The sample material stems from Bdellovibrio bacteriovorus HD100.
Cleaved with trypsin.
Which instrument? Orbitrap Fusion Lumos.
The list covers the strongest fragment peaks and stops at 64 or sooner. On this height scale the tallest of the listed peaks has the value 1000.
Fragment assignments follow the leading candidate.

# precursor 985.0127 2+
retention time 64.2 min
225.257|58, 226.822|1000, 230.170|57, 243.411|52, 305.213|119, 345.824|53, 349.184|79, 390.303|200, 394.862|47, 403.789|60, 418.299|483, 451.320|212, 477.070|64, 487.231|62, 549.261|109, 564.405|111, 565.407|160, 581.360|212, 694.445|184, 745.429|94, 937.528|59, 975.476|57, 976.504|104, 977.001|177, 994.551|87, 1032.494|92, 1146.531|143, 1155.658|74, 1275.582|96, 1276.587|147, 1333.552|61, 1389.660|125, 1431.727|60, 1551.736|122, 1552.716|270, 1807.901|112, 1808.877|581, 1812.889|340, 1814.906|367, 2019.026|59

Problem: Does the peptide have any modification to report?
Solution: Yes, this peptide carries a TMTpro tag on the N-terminus.

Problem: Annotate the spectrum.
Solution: 305.213 = cleaved tag, 349.184 = y3, 390.303 = a1, 418.299 = b1, 549.261 = y5, 581.360 = b2, 694.445 = b3, 937.528 = b5, 975.476 = y9, 976.504 = precursor-NH3 2+, 977.001 = precursor-NH3 2+ iso1, 994.551 = b6, 1032.494 = y10, 1146.531 = y11, 1275.582 = y12, 1276.587 = y12 iso1, 1551.736 = y14

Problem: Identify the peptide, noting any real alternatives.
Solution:
#1 [+304.2071]-IYIENGPSIEAESSR: 0.99

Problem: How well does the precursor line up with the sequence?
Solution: m/z calculated: 985.0135. Resulting error: -0.8 ppm.

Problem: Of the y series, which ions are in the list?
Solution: y3, y5, y9, y10, y11, y12 and y14.